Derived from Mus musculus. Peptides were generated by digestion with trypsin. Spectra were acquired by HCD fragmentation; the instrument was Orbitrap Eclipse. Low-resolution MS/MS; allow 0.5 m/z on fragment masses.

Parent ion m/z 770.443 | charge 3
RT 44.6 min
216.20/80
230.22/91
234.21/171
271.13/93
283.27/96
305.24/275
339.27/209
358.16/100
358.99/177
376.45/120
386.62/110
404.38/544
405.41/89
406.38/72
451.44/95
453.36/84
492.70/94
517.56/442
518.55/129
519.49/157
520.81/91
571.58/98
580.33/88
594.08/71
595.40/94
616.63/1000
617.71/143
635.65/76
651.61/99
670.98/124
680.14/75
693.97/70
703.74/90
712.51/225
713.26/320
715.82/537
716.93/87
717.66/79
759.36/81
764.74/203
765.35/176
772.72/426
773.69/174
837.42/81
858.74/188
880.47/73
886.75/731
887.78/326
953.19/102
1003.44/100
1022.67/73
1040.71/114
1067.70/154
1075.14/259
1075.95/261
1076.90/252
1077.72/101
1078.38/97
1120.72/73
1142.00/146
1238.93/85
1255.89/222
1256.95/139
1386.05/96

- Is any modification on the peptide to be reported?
  Yes. Modification(s): a TMTpro tag on the N-terminus and a TMTpro tag on K17.

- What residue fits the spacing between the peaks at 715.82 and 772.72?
  The separation is 56.90, consistent with glycine (G) at residue mass 57.02.

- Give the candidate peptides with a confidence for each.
  [TMTpro]-VIVVGNPANTNCLTASK[TMTpro]
Confidence in the match: high
Alternatives: n/a

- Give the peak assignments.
  y1 at 451.44, y7 at 1040.71, y8++ at 571.58, y9 at 1255.89, y11++ at 712.51, b1 at 404.38, b2 at 517.56, b3 at 616.63, b4 at 715.82, b5 at 772.72, b10++ at 635.65, y7-H2O at 1022.67, y11-H2O++ at 703.74, a1 at 376.45, a6 at 858.74, b6 or b15++ at 886.75, precursor-H2O+++ at 764.74, b1 isotope at 405.41, b2 isotope at 518.55, b3 isotope at 617.71, b4 isotope at 716.93, b5 isotope at 773.69, y9 isotope at 1256.95

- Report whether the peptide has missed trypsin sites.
  No site was missed.